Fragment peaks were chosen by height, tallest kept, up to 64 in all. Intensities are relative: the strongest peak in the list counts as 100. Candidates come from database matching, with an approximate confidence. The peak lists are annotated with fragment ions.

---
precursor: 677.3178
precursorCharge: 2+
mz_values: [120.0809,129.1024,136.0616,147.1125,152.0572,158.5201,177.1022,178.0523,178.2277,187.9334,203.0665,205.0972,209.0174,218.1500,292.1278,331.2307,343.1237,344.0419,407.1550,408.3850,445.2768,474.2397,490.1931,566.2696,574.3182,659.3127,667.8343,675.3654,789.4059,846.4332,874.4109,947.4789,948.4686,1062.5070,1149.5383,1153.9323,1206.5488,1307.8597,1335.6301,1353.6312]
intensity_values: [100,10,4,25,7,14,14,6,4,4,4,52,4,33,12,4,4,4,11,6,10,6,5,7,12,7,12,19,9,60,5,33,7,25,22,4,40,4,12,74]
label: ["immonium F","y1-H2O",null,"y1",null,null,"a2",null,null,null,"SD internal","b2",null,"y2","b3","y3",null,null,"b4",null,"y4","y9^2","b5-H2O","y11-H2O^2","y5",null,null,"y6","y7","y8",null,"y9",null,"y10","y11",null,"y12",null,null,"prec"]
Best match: FGSDTGNTENIAK, probability 99%
Modified residues: none
Monoisotopic mass: 1352.6208 Da
Precursor mass error: +0.2 ppm
Intensity explained: 85%
Backbone bonds with an ion: 12 of 12
Species: Escherichia coli
Neutral mass: 1352.621 Da
Termini: one end was not made by the enzyme
Residues the ladder does not order: none

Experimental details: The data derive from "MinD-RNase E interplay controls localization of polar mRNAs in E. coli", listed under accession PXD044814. The analysed material came from Escherichia coli. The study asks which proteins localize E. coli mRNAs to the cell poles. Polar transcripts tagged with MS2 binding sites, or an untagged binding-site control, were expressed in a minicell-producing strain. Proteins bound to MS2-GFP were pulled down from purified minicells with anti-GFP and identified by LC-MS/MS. Digestion: trypsin. Instrument of acquisition: Q Exactive Plus. Charge deconvolution was applied to those fragments whose charge was readable.